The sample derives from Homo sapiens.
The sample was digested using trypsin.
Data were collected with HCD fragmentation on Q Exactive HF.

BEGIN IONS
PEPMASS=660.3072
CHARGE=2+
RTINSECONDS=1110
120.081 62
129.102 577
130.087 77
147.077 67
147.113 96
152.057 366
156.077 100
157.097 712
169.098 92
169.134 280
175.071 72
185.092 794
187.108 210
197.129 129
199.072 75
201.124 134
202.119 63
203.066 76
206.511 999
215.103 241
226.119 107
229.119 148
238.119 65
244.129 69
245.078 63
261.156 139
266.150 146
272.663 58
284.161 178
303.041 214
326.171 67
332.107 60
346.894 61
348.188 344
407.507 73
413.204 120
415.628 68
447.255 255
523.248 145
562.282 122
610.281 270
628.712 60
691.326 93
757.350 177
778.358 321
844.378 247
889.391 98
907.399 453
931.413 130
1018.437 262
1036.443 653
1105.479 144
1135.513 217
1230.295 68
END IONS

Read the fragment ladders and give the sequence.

For precursor m/z 660.3072 and charge 2+: neutral mass 1318.600 Da.

Reading the y ions from the C-terminus, with water plus a proton (19.018) as the start:
y1 147.113: +128.095 = K
y2 261.156: +114.043 = N
y3 348.188: +87.032 = S
y4 447.255: +99.067 = V
y5 562.282: +115.027 = D
y6 691.326: +129.044 = E
y7 778.358: +87.032 = S
y8 907.399: +129.041 = E
y9 1036.443: +129.044 = E
y10 1135.513: +99.070 = V
MH+ exceeds the last y ion by 184.09, corresponding to a mass that would fit P + S

The b series goes from the N-terminus, and its starting value is a proton (1.007):
b2 185.092: +184.085 = a mass that would fit P + S
b3 284.161: +99.069 = V
b4 413.204: +129.043 = E

What the steps support is {184.085}VEESEDVSNK; they leave the rest open.

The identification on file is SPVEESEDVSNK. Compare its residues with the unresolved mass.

Gap 184.085 -> SP (184.085)
The peptide's calculated mass is 1318.589 Da.

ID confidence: 0.99
Fragment assignments: y1-H2O = 129.102 | y1-NH3 = 130.087 | y1 = 147.113 | a2 = 157.097 | internal VS-H2O = 169.098 | internal PV-CO = 169.134 | b2 = 185.092 | internal VS = 187.108 | internal PV = 197.129 | internal VE-CO = 201.124 | internal DV = 215.103 | internal VE = 229.119 | y2-NH3 = 244.129 | internal ED = 245.078 | y2 = 261.156 | b3-H2O = 266.150 | b3 = 284.161 | internal PVE = 326.171 | internal SED = 332.107 | y3 = 348.188 | b4 = 413.204 | y4 = 447.255 | y5 = 562.282 | y6 = 691.326 | y7 = 778.358 | y8-H2O = 889.391 | y8 = 907.399 | y9-H2O = 1018.437 | y9 = 1036.443 | y10 = 1135.513